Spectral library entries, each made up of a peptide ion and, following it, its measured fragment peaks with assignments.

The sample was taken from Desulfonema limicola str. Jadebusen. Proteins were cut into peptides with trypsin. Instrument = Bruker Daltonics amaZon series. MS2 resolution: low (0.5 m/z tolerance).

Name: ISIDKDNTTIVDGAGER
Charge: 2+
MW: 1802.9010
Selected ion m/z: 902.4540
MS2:
#1 429.3/13 <b4>
#2 489.4/100 <y5>
#3 557.4/10 <b5>
#4 604.4/16 <y6>
#5 672.5/19 <b6>
#6 688.5/28 <y13^2+>
#7 688.9/27
#8 703.4/27 <y7>
#9 737.3/3
#10 745.9/12 <y14^2+>
#11 788.5/3
#12 803.1/6
#13 816.6/11 <y8>
#14 838.0/3
#15 847.0/3
#16 863.6/3
#17 872.6/6
#18 880.9/3
#19 885.1/13
#20 887.5/8 <b8>
#21 894.0/43
#22 917.5/3 <y9>
#23 988.6/6 <b9>
#24 992.4/3
#25 1018.7/7 <y10>
#26 1019.8/3 <y10 isotope>
#27 1101.7/17 <b10>
#28 1132.7/17 <y11>
#29 1187.8/3
#30 1200.7/12 <b11>
#31 1247.7/18 <y12>
#32 1315.8/76 <b12>
#33 1319.6/4
#34 1376.7/4
#35 1444.9/4
#36 1572.1/3
#37 1629.9/7 <b16>
#38 1801.1/5
#39 1808.6/4
#40 2002.2/3
END
Confidence in the match: firm

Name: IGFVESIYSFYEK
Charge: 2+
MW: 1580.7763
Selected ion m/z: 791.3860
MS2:
#1 389.2/24
#2 412.4/12
#3 439.4/18 <y3>
#4 501.4/18
#5 546.3/27 <b5>
#6 586.4/15 <y4>
#7 599.3/28
#8 633.5/23 <b6>
#9 654.2/17
#10 664.4/12
#11 673.5/54 <y5>
#12 695.8/12
#13 728.6/19 <b7-18>
#14 737.9/38
#15 740.6/20
#16 746.6/45 <b7>
#17 773.6/14
#18 774.0/19
#19 779.0/15
#20 781.5/73
#21 785.2/13
#22 785.9/23
#23 836.5/88 <y6>
#24 845.6/14
#25 869.5/14
#26 874.5/22
#27 877.2/21
#28 890.7/31
#29 899.3/12
#30 903.4/13
#31 916.7/22
#32 950.4/53
#33 983.4/16
#34 987.5/13
#35 1036.6/58 <y8>
#36 1138.9/14
#37 1165.7/20 <y9>
#38 1435.8/19 <b12>
#39 1563.6/100
#40 1908.2/11
END
Confidence in the match: firm

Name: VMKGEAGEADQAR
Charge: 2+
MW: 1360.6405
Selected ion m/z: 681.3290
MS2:
#1 144.8/10
#2 315.0/18
#3 320.2/11
#4 323.4/15
#5 359.2/14 <b3>
#6 374.2/53 <y3>
#7 376.6/13
#8 443.4/10
#9 473.6/14
#10 489.2/44 <y4>
#11 545.4/15 <b5>
#12 551.2/15
#13 552.3/31
#14 565.2/10
#15 566.4/100 <y11^2+>
#16 566.8/68
#17 600.2/29
#18 627.8/20
#19 631.6/59
#20 634.6/28
#21 655.6/11
#22 662.4/16
#23 663.4/51
#24 666.6/26
#25 672.8/32
#26 673.4/18 <b7>
#27 701.5/61
#28 706.4/14
#29 707.0/31
#30 746.6/24 <y7>
#31 800.4/21 <y8-17>
#32 802.2/10
#33 817.6/39 <y8>
#34 874.4/9
#35 890.4/10
#36 988.6/67 <b10>
#37 1003.7/41 <y10>
#38 1004.5/14 <y10 isotope>
#39 1005.8/13
#40 1163.8/14
END
Confidence in the match: firm

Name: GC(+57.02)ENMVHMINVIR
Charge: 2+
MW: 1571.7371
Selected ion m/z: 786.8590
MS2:
#1 218.0/5 <b2>
#2 348.1/14
#3 439.2/5
#4 501.4/20 <y4>
#5 574.9/5
#6 575.4/8 <b5-17>
#7 580.6/5
#8 592.4/5 <b5>
#9 598.4/5
#10 614.0/17 <y10^2+>
#11 614.4/24 <y5>
#12 656.2/6
#13 669.8/10 <y11-18^2+ or y11-17^2+>
#14 672.6/9
#15 674.5/11
#16 679.0/11
#17 690.0/7
#18 691.3/9 <b6>
#19 729.4/5
#20 741.6/19
#21 744.4/6
#22 745.6/36 <y6>
#23 751.4/7
#24 764.6/5
#25 769.4/31
#26 778.4/56
#27 828.4/20 <b7>
#28 858.0/11
#29 882.6/100 <y7>
#30 959.5/22 <b8>
#31 981.8/13 <y8>
#32 1072.5/20 <b9>
#33 1114.8/7
#34 1117.6/6
#35 1160.1/5
#36 1269.8/6
#37 1465.8/7
#38 1485.5/5
#39 1556.9/43
#40 2224.7/9
END
Confidence in the match: firm